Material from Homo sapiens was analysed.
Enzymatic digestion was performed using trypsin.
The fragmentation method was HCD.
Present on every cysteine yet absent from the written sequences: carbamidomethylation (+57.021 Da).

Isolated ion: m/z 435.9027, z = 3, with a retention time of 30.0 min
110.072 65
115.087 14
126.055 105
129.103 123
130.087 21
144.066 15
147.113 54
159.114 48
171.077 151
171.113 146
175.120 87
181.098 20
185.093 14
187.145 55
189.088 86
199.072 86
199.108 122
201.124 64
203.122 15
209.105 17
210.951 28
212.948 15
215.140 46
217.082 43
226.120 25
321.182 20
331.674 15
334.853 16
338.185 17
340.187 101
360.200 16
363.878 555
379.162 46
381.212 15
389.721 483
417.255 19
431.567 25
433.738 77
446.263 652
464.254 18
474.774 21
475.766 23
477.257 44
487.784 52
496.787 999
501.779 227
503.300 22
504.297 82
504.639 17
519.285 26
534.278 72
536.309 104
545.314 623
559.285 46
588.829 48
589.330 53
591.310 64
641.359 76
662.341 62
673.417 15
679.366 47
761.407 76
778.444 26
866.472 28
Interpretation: ESPTIVQGRYR (prob. 0.99)
Modified residues: none
Chemical formula: C56H92N18O18
Mass error: +2.0 ppm
Cleavages seen: 8 of 10
Assignments: 171.11 = internal PT-CO | 175.12 = y1 | 181.10 = internal PT-H2O | 185.09 = internal SP | 187.15 = internal TI-CO | 189.09 = a2 | 199.07 = b2-H2O | 199.11 = internal PT | 215.14 = internal TI | 217.08 = b2 | 331.67 = y5-NH3++ | 338.19 = y2 | 340.19 = y5++ | 363.88 = y9+++ | 389.72 = y6++ | 446.26 = y7++ | 477.26 = y3-NH3 | 487.78 = y8-H2O++ | 496.79 = y8++ | 534.28 = y4-NH3 | 536.31 = y9-H2O++ | 545.31 = y9++ | 588.83 = y10++ | 589.33 = y10++ isotope | 662.34 = y5-NH3 | 679.37 = y5 | 761.41 = y6-NH3